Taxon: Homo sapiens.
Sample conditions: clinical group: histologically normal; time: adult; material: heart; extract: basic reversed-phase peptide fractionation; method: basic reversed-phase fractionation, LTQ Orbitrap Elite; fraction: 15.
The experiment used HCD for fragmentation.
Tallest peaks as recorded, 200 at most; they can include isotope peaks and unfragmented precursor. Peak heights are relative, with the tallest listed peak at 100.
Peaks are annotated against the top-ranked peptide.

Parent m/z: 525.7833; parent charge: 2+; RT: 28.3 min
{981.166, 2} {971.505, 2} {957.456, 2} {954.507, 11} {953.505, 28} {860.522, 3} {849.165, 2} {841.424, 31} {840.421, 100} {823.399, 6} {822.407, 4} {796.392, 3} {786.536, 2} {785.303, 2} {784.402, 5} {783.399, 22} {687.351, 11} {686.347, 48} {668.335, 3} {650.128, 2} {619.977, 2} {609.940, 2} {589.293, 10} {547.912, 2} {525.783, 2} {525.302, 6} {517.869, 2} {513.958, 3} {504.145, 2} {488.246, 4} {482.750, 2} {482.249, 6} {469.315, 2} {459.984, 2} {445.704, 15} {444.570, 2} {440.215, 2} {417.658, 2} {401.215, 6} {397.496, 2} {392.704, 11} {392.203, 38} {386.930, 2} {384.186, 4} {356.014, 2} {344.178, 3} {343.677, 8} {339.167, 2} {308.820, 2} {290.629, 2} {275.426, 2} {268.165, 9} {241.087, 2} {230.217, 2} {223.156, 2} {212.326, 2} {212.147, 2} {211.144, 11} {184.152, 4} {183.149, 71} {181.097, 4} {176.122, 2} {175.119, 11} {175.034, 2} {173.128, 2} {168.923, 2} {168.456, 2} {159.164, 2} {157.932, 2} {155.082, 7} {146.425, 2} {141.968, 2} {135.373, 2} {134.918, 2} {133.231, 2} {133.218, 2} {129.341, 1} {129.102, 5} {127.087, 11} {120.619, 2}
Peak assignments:
- 175.12: y1+
- 401.22: y3+
- 488.25: y4+
- 589.29: y5+
- 686.35: y6+
- 343.68: y6++
- 783.40: y7+
- 392.20: y7++
- 840.42: y8+
- 953.51: y9+
- 211.14: b2+
- 268.17: b3+
- 384.19: y3-NH3+
- 668.34: y6-H2O+
- 822.41: y8-H2O+
- 823.40: y8-NH3+
- 183.15: a2+
- 525.78: precursor++
- 127.09: internal-GP-CO
- 155.08: internal-GP
- 176.12: y1+ isotope
- 184.15: a2+ isotope
- 212.15: b2+ isotope
- 344.18: y6++ isotope
- 392.70: y7++ isotope
- 687.35: y6+ isotope
- 784.40: y7+ isotope
- 841.42: y8+ isotope
- 954.51: y9+ isotope
Proposed sequence: PLGPPTSPER [99%]
Modifications: none
Chemical formula: C46H75N13O15
Share of listed intensity explained: 79%
Cleavages seen: 8 of 9
Source protein: Titin (TTN, Q8WZ42)
Location: 16218-16227
Taxon: Homo sapiens
Stretches of unproven order: P8-E9